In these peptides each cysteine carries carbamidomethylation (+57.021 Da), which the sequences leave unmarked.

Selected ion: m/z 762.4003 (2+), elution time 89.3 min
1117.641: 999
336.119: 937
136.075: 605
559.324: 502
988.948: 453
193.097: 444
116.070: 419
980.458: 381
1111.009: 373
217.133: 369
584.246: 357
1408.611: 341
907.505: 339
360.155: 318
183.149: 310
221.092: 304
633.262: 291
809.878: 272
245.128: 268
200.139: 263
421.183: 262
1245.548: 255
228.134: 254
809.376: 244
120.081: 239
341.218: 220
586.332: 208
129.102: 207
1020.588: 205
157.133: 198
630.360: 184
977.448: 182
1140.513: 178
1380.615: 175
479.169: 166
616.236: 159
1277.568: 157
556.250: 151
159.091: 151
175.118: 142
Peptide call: GYDAPLCNLLLFK [0.90]
Chemical formula: C71H110N16O19S; Precursor mass error: +0.4 ppm; Matched intensity: 42%; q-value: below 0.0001; Protein: Long-chain-fatty-acid--CoA ligase 4 (ACSL4, O60488); Organism: Homo sapiens; Neutral mass: 1522.786 Da
Explained peaks:
120.08 → immonium F
129.10 → y1-H2O
136.08 → immonium Y
193.10 → a2
221.09 → b2
336.12 → b3
341.22 → int. NLL
559.32 → y9²⁺
586.33 → y10-NH3²⁺
907.51 → y7
1020.59 → y8
1117.64 → y9

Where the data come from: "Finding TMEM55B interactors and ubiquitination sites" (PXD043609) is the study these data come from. Source species: Homo sapiens. The study asks how the lysosomal protein TMEM55B coordinates cellular responses to oxidative stress. GFP-tagged TMEM55B (wild type or the PPXY-motif mutant P66A) was immunoprecipitated from U2OS cells treated with or without sodium arsenite, and the interactors and ubiquitination sites of TMEM55B were identified by mass spectrometry. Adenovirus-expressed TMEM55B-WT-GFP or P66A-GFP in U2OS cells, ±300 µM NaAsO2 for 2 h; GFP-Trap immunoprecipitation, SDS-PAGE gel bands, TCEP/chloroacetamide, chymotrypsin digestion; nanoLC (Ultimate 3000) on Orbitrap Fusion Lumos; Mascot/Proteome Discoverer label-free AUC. Experimental condition: strain: U2OS; material: cells; genotype: overexpression of TMEM55B-GFP; extract: GFP immunoprecipitation, gel bands. The fragmentation method was HCD, and the measurements were made on Orbitrap Fusion Lumos.